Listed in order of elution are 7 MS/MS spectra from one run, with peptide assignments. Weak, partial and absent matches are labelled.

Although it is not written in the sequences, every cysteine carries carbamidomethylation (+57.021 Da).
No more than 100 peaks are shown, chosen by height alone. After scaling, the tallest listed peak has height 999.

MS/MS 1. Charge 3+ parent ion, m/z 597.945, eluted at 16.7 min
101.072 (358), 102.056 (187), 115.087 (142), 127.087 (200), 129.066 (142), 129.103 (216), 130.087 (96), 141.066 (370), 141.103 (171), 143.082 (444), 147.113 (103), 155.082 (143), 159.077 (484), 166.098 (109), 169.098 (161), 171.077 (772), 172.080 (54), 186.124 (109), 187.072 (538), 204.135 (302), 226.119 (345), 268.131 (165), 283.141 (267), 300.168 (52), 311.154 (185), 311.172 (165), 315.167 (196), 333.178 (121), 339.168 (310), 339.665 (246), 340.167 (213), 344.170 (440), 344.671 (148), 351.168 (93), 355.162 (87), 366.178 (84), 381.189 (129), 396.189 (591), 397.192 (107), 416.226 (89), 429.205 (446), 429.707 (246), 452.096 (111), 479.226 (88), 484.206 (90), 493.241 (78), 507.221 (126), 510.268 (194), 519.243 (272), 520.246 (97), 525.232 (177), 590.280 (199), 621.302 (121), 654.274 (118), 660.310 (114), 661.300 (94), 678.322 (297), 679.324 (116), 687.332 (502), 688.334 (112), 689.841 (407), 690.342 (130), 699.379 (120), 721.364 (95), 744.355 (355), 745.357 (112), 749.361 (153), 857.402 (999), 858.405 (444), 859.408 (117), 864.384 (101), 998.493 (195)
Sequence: GEP[+15.9949]GPAGPQGAP[+15.9949]GPAGEEGK
ID confidence: favoured, 70%
Ions assigned: 101.07 imm(Q); 102.06 imm(E); 127.09 int. GP-CO; 129.07 int. AG; 129.10 y1-H2O; 130.09 y1-NH3; 141.10 int. PA-CO; 143.08 int. P[+15.9949]G-CO; 147.11 y1; 155.08 int. GP; 159.08 a2; 169.10 int. PA; 171.08 int. P[+15.9949]G; 172.08 int. P[+15.9949]G M+1; 186.12 y2-H2O; 187.07 b2; 204.14 y2; 226.12 int. PQ; 268.13 int. P[+15.9949]GP; 283.14 int. GPQ; 315.17 y3-H2O; 333.18 y3; 339.17 int. P[+15.9949]GPA; 344.17 y7++; 344.67 y7++ M+1; 355.16 int. PAGE; 396.19 int. P[+15.9949]GPAG; 397.19 int. P[+15.9949]GPAG M+1; 429.21 y9++; 429.71 y9++ M+1; 484.21 int. PAGEE; 493.24 int. P[+15.9949]GPAGP; 507.22 b6-H2O; 519.24 y5; 520.25 y5 M+1; 525.23 b6; 590.28 y6; 661.30 b8-H2O; 687.33 y7; 688.33 y7 M+1; 744.36 y8; 745.36 y8 M+1; 857.40 y9; 858.41 y9 M+1; 859.41 y9 M+2; 864.38 b10

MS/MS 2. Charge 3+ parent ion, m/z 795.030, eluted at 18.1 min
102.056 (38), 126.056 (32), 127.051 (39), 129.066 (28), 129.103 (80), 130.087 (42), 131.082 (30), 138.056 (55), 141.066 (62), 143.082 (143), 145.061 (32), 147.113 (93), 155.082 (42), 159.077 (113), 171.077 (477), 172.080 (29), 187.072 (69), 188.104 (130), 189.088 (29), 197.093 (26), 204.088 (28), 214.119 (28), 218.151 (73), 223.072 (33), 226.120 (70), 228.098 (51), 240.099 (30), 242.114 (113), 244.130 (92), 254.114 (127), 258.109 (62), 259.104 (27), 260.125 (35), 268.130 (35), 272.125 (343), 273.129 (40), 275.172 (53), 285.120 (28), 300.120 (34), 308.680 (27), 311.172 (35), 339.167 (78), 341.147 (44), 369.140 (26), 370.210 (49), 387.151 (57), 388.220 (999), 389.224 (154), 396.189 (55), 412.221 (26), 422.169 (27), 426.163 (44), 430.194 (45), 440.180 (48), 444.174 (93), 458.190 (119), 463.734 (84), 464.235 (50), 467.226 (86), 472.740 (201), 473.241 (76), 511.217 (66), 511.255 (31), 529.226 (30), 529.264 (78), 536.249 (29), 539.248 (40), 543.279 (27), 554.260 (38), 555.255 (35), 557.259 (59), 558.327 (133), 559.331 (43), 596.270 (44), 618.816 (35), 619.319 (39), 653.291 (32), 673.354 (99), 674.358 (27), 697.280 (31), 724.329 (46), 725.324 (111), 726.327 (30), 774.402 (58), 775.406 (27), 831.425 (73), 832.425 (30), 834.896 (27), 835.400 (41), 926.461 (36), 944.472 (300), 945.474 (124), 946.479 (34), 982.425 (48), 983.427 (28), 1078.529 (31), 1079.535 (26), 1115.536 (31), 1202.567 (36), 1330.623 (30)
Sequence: GEP[+15.9949]GTP[+15.9949]GSP[+15.9949]GPAGASGNP[+15.9949]GTDGIP[+15.9949]GAK
ID confidence: uncertain, 60%
Next best: GEP[+15.9949]GTPGSP[+15.9949]GP[+15.9949]AGASGNP[+15.9949]GTDGIP[+15.9949]GAK, outside chance, 5%; GEP[+15.9949]GTP[+15.9949]GSPGP[+15.9949]AGASGNP[+15.9949]GTDGIP[+15.9949]GAK, outside chance, 5%
Ions assigned (best match): 102.06 imm(E); 127.05 int. GS-H2O; 129.07 int. AG; 129.10 y1-H2O; 130.09 y1-NH3; 143.08 int. P[+15.9949]G-CO; 145.06 int. GS; 147.11 y1; 155.08 int. GP; 159.08 a2; 171.08 int. P[+15.9949]G; 172.08 int. P[+15.9949]G M+1; 187.07 b2; 218.15 y2; 226.12 int. GPA; 228.10 int. NP[+15.9949]; 240.10 int. P[+15.9949]GS-H2O; 242.11 int. P[+15.9949]GA; 258.11 int. P[+15.9949]GS; 259.10 int. SGN; 268.13 int. P[+15.9949]GP; 272.13 a3; 273.13 a3 M+1; 275.17 y3; 285.12 int. GNP[+15.9949]; 300.12 b3; 339.17 int. P[+15.9949]GPA; 370.21 y4-H2O; 387.15 int. P[+15.9949]GTD; 388.22 y4; 389.22 y4 M+1; 396.19 int. P[+15.9949]GPAG; 430.19 a5; 440.18 b5-H2O; 444.17 int. P[+15.9949]GTDG; 458.19 b5; 463.73 y10-H2O++; 464.24 y10-H2O++ M+1; 467.23 int. P[+15.9949]GPAGA; 472.74 y10++; 473.24 y10++ M+1; 529.23 int. P[+15.9949]GTP[+15.9949]GS; 557.26 int. P[+15.9949]GTDGI; 558.33 y6; 559.33 y6 M+1; 673.35 y7; 674.36 y7 M+1; 697.28 b8-H2O; 774.40 y8; 775.41 y8 M+1; 831.43 y9; 832.43 y9 M+1; 834.90 y19++; 835.40 y19++ M+1; 926.46 y10-H2O; 944.47 y10; 945.47 y10 M+1; 946.48 y10 M+2; 1115.54 y12; 1202.57 y13; 1330.62 y15

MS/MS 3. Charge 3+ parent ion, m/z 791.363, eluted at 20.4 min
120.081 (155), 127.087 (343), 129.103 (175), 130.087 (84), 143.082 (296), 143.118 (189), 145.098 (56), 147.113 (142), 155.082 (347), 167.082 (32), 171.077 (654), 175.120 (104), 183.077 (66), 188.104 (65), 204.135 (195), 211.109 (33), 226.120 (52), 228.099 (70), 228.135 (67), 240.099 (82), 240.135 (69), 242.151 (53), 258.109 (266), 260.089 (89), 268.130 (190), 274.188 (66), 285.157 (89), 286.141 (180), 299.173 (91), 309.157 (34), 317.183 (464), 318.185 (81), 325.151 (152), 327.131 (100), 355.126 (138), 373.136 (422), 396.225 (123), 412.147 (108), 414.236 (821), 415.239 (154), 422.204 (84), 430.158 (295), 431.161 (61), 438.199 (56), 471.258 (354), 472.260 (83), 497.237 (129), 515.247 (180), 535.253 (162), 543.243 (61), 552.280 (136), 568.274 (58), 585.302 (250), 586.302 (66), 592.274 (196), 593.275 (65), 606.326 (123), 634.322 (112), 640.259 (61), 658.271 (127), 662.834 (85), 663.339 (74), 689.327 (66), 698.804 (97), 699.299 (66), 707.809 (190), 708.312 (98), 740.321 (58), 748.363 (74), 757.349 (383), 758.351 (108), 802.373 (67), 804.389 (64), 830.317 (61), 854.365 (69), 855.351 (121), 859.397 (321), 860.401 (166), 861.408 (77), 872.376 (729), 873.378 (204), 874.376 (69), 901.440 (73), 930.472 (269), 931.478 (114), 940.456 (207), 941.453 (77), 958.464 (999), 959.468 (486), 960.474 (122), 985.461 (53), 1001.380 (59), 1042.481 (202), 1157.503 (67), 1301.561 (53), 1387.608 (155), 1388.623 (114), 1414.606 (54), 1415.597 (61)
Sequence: GPP[+15.9949]GPP[+15.9949]GPP[+15.9949]GVP[+15.9949]GSDGIDGDNGPP[+15.9949]GK
ID confidence: uncertain, 60%
Next best: GP[+15.9949]PGPP[+15.9949]GPP[+15.9949]GVP[+15.9949]GSDGIDGDNGPP[+15.9949]GK, outside chance, 5%
Ions assigned (best match): 127.09 a2; 129.10 y1-H2O; 130.09 y1-NH3; 143.08 int. P[+15.9949]G-CO; 147.11 y1; 155.08 b2; 171.08 int. P[+15.9949]G; 204.14 y2; 211.11 int. PP[+15.9949]; 240.10 int. P[+15.9949]GS-H2O; 240.14 a3; 258.11 int. P[+15.9949]GS; 260.09 int. GSD; 268.13 b3; 286.14 int. DGI; 299.17 y3-H2O; 317.18 y3; 318.19 y3 M+1; 325.15 b4; 373.14 int. P[+15.9949]GSD; 396.23 y4-H2O; 414.24 y4; 415.24 y4 M+1; 422.20 b5; 430.16 int. P[+15.9949]GSDG; 431.16 int. P[+15.9949]GSDG M+1; 438.20 int. P[+15.9949]GPP[+15.9949]G; 471.26 y5; 472.26 y5 M+1; 535.25 b6; 543.24 int. P[+15.9949]GSDGI; 568.27 y6-NH3; 585.30 y6; 586.30 y6 M+1; 592.27 b7; 593.28 b7 M+1; 689.33 b8; 698.80 y15-H2O++; 699.30 y15-H2O++ M+1; 707.81 y15++; 708.31 y15++ M+1; 740.32 y8-NH3; 757.35 y8; 758.35 y8 M+1; 802.37 b9; 854.37 y9-H2O; 855.35 y9-NH3; 859.40 b10; 860.40 b10 M+1; 861.41 b10 M+2; 872.38 y9; 873.38 y9 M+1; 874.38 y9 M+2; 930.47 a11; 931.48 a11 M+1; 940.46 b11-H2O; 941.45 b11-H2O M+1; 958.46 b11; 959.47 b11 M+1; 960.47 b11 M+2; 985.46 y10; 1042.48 y11; 1157.50 y12; 1301.56 y14; 1387.61 b16; 1388.62 b16 M+1; 1414.61 y15

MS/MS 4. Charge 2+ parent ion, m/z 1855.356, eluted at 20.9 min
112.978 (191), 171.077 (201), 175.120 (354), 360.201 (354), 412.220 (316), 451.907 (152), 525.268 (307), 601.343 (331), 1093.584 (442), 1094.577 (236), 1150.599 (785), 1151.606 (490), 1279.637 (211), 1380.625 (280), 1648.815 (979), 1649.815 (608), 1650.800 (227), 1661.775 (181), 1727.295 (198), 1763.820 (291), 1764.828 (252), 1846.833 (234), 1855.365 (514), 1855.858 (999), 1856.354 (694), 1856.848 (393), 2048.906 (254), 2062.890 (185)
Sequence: AGEPGLQGP[+15.9949]AGPP[+15.9949]GEKGEP[+15.9949]GDDGPSGAEGPP[+15.9949]GPQGLAGQR
ID confidence: outside chance, 15%
Next best: AGEPGLQGPAGP[+15.9949]P[+15.9949]GEKGEP[+15.9949]GDDGPSGAEGPP[+15.9949]GPQGLAGQR, outside chance, 15%; AGEP[+15.9949]GLQGPAGPP[+15.9949]GEKGEP[+15.9949]GDDGPSGAEGPP[+15.9949]GPQGLAGQR, outside chance, 5%
Ions assigned (best match): 171.08 int. GP[+15.9949]; 175.12 y1; 360.20 y3; 412.22 int. LQGP[+15.9949]; 525.27 b6; 601.34 y6; 1093.58 y11; 1150.60 y12; 1151.61 y12 M+1; 1279.64 y13; 1648.82 y18; 1649.82 y18 M+1; 1661.78 b18; 1763.82 y19; 1764.83 y19 M+1; 1846.83 p-NH3++; 1855.37 p++; 1855.86 p++ M+1; 1856.35 p++ M+2; 1856.85 p++ M+3; 2048.91 y22

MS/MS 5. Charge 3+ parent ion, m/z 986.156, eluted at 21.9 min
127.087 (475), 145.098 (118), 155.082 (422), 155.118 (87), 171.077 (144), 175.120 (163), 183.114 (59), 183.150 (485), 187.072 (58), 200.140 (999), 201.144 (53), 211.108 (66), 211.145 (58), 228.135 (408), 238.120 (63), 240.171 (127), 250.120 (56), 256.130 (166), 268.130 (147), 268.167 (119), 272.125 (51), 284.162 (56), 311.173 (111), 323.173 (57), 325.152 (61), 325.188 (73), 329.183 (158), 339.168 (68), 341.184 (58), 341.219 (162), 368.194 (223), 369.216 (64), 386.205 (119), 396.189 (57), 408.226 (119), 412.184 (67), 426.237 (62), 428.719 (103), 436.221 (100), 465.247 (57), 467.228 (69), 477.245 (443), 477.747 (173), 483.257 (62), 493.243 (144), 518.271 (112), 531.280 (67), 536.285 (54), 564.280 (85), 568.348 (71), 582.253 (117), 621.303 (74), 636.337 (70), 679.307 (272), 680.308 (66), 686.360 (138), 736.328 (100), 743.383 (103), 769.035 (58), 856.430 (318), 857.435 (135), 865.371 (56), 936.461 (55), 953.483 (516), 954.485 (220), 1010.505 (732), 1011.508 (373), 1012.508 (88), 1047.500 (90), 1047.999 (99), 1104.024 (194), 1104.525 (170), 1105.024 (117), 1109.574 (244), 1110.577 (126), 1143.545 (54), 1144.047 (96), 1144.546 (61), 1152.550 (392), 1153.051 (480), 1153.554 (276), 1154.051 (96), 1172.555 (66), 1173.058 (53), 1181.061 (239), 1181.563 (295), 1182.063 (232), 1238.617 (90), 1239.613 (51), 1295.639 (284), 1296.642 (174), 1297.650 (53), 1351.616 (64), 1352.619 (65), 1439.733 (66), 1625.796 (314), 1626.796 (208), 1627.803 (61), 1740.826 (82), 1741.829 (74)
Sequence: ITPLSTGTMSGLAIQTAM[+15.9949]DEAFTVEAGAR as its M+1 isotope
ID confidence: outside chance, 25%
Next best: GGSFLCDQKDGNVRPFPHQGSLRMPR, outside chance, 20%; ITPLSTGTM[+15.9949]SGLAIQTAMDEAFTVEAGAR as its M+1 isotope, outside chance, 5%
Ions assigned (best match): 175.12 y1; 1143.55 y22++; 1144.05 y22++ M+1; 1144.55 y22++ M+2

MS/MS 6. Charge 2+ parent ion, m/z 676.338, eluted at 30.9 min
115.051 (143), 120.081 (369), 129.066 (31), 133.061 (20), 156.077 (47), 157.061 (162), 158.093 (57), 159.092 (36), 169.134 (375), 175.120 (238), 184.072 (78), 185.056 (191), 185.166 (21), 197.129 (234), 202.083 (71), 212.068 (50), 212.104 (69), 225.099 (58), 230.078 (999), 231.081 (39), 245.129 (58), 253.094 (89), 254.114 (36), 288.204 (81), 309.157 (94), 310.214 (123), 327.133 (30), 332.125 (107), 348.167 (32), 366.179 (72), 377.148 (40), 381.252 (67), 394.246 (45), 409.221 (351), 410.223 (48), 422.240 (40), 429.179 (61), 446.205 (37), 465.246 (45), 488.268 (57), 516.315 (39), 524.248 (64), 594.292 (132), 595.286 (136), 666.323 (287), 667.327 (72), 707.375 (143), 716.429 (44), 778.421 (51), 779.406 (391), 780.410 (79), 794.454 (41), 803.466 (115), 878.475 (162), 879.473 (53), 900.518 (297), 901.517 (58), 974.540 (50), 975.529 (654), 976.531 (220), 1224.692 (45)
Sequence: NN[+0.9840]FPVLAAN[+0.9840]SFR
ID confidence: favoured, 75%
Next best: N[+0.9840]NFPVLAAN[+0.9840]SFR, outside chance, 20%
Ions assigned (best match): 120.08 imm(F); 158.09 y1-NH3; 169.13 int. PV-CO; 175.12 y1; 197.13 int. PV; 202.08 a2; 212.07 b2-H2O; 230.08 b2; 231.08 b2 M+1; 245.13 int. FP; 310.21 int. PVL; 377.15 b3; 381.25 int. PVLA; 409.22 y3; 410.22 y3 M+1; 488.27 y9++; 524.25 y4; 595.29 y5; 666.32 y6; 667.33 y6 M+1; 779.41 y7; 780.41 y7 M+1; 878.48 y8; 879.47 y8 M+1; 975.53 y9; 976.53 y9 M+1

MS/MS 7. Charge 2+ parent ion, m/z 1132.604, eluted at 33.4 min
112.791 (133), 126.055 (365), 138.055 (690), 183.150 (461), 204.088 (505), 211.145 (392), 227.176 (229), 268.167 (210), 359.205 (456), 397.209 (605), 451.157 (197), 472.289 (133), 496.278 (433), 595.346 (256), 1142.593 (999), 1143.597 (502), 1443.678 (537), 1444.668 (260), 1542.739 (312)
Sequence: IIPLGEVVGEDPMAELEIPSR
ID confidence: probable, 90%
Ions assigned: 227.18 b2; 268.17 int. PLG; 359.21 y3; 397.21 int. PLGE; 472.29 y4; 496.28 int. PLGEV; 595.35 int. PLGEVV; 1142.59 y10; 1143.60 y10 M+1; 1443.68 y13; 1542.74 y14

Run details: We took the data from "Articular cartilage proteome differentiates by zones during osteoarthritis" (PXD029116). In terms of species, the sample is from Homo sapiens. Experimental condition: material: articular cartilage; extract: deep zone. Proteolysis was carried out with trypsin. These spectra were measured on Q Exactive.